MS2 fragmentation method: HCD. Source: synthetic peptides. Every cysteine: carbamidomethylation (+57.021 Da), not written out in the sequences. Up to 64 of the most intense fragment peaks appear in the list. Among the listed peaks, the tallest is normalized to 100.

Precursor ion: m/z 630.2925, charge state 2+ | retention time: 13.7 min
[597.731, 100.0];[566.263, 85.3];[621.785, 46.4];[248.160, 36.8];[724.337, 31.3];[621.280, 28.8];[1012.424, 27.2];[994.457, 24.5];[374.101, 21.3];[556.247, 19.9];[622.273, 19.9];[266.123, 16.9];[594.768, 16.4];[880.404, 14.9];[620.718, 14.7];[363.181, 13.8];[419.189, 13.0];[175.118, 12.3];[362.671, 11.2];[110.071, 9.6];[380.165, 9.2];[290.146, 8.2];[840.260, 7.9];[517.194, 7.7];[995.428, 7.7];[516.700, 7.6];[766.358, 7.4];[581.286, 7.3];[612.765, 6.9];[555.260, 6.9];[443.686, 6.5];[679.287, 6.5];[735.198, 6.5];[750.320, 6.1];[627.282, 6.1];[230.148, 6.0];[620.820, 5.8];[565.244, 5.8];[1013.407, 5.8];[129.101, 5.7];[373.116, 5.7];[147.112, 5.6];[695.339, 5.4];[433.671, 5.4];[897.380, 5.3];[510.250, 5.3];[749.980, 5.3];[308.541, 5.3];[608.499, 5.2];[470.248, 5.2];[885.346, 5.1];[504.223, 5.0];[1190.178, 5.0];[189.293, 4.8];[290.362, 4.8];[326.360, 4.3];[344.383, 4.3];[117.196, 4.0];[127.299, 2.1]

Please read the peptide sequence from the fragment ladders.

The precursor ion (m/z 630.2925, charge 2+) has a neutral mass of 1258.570 Da.

y fragments, read from the C-terminus, starting with one water and one proton (19.018):
y1 147.112: +128.094 = K
y2 248.160: +101.048 = T
y3 363.181: +115.021 = D
y4 510.250: +147.069 = F
y5 581.286: +71.036 = A
y6 695.339: +114.053 = N
y7 766.358: +71.019 = A
y8 880.404: +114.046 = N
y9 994.457: +114.053 = N
Last y ion to whole peptide (MH+): 265.12 = perhaps H + Q (order unknown)

b ions: N-terminus first, starting mass one proton (1.007):
b ion 266.123: +265.116 = perhaps H + Q (order unknown)
b ion 380.165: +114.042 = N
b ion 565.244: +185.079 = perhaps A + N, or G + Q (order unknown)
b ion 679.287: +114.043 = N
b ion 750.320: +71.033 = A
b ion 897.380: +147.060 = F
b ion 1012.424: +115.044 = D
End of the b ladder to MH+ - H2O: 229.14 = perhaps K + T (order unknown)

These steps get as far as <265.116>NNANAFDTK, leaving the gaps open.

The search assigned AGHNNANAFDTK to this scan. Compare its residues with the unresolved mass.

AGH accounts for the 265.116 gap (calc. 265.117).
Peptide mass: 1258.569 Da (calculated).

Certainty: secure
Assigned peaks:
- y10++, 566.263
- precursor-NH3++, 621.785
- y2+, 248.160
- precursor-H2O++, 621.280
- b10+, 1012.424
- y9+, 994.457
- b3+, 266.123
- y11++, 594.768
- y8+, 880.404
- y3+, 363.181
- H immonium, 110.071
- b4+, 380.165
- y7+, 766.358
- y5+, 581.286
- b7+, 679.287
- b8+, 750.320
- y2-H2O+, 230.148
- b6+, 565.244
- y1-H2O+, 129.101
- y1+, 147.112
- y6+, 695.339
- b9+, 897.380
- y4+, 510.250